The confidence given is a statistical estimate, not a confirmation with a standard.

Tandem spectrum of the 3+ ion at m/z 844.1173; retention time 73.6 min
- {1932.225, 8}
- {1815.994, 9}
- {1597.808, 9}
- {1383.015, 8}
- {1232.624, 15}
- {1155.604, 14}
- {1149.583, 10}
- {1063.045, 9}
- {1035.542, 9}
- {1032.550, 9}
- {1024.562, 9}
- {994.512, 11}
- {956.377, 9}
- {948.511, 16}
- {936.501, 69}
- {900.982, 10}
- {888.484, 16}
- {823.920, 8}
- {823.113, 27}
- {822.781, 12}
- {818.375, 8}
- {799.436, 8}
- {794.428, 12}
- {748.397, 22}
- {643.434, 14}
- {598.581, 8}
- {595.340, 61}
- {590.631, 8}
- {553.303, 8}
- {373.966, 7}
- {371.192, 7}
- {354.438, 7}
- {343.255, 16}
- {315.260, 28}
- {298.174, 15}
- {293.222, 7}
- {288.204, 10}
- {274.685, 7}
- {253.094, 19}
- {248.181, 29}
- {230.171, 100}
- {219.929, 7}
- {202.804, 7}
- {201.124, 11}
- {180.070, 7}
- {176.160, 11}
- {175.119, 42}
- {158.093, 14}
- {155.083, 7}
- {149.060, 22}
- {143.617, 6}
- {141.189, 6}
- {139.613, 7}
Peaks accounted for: y1-17 at 158.093, y1 at 175.119, tag ion at 230.171, y2 at 288.204, b3^2 at 298.174, a1 at 315.260, b1 at 343.255, int(EQL) at 371.192, b3 at 595.340, y8 at 748.397, precursor-64^3 at 822.781, precursor-64^3 iso1 at 823.113, y10 at 948.511, y11 at 1035.542, y12 at 1149.583, y13-64 at 1232.624
Match: [+229.1629]-IHDLREQLM[+15.9949]NSSLGSGTASLR
Match probability: 0.90
Mods: a TMT 6/10/11-plex tag on the N-terminus and oxidation on M9; Formula: C102[13C]4H181N32[15N]O36S; Calculated monoisotopic mass: 2529.3172 Da; Cleavages seen: 8 of 20; From protein: Disks large homolog 4 (Dlg4, Q62108); Residues: 404-424; Taxon: Mus musculus; Residues whose order the peaks leave open: H2-D3, L4-M9, S12-L13, G14-S19

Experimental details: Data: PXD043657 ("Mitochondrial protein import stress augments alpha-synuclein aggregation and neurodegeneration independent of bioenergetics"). The sample analysed here came from Mus musculus. Conditions of this sample: material: spinal cord, Triton X-100 insoluble fraction; extract: 0.5% Triton X-100 insoluble fraction. Protease: trypsin. For these measurements the instrument was Orbitrap Fusion Lumos.